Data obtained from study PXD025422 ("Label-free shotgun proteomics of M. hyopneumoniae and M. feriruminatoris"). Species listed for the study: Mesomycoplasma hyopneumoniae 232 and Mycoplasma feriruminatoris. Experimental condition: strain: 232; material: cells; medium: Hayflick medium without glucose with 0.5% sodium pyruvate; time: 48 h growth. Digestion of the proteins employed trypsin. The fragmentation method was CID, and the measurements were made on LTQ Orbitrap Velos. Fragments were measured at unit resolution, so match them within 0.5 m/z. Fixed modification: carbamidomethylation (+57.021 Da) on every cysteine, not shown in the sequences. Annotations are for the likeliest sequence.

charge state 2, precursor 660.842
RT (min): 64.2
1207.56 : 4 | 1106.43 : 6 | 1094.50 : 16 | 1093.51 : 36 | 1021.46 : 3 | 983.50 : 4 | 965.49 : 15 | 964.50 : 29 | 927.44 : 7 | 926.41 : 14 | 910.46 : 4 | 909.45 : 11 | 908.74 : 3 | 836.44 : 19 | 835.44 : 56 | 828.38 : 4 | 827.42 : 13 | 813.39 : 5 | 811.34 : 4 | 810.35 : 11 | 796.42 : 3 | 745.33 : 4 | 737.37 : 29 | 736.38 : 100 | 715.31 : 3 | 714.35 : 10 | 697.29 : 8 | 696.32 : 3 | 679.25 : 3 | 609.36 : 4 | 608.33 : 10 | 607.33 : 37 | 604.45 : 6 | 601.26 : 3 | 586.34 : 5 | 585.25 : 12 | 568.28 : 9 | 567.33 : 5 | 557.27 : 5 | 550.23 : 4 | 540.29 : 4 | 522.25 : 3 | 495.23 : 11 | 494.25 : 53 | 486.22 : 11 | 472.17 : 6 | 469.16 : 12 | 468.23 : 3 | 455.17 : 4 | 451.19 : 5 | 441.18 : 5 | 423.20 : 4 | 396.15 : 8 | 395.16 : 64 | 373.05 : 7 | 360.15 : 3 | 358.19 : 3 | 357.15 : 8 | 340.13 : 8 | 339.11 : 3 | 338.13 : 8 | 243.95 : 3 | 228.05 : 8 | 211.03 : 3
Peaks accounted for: 211.03 b2-NH3 | 228.05 b2 | 338.13 y2 | 340.13 b3-NH3 | 357.15 b3 | 395.16 y3 | 396.15 y3 13C | 468.23 b4-H2O | 469.16 b4-NH3 | 486.22 b4 | 494.25 y4 | 495.23 y4 13C | 557.27 a5 | 567.33 b5-H2O | 568.28 b5-NH3 | 585.25 b5 | 586.34 b5 13C | 604.45 y10^2+ | 607.33 y5 | 608.33 y5 13C | 696.32 b6-H2O | 697.29 b6-NH3 | 714.35 b6 | 715.31 b6 13C | 736.38 y6 | 737.37 y6 13C | 810.35 b7-NH3 | 811.34 b7-NH3 13C | 827.42 b7 | 828.38 b7 13C | 835.44 y7 | 836.44 y7 13C | 909.45 b8-NH3 | 910.46 b8-NH3 13C | 926.41 b8 | 927.44 b8 13C | 964.50 y8 | 983.50 b9 | 1093.51 y9 | 1094.50 y9 13C | 1207.56 y10
Candidate: LNEEVEIVGYR - 0.99
Theoretical neutral mass: 1319.6721 Da | Intensity explained: 87% | Bond coverage: 9 of 10 | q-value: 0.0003 | Protein: Elongation factor Tu (tuf, Q600B6) | Order not shown by the fragments: Y10-R11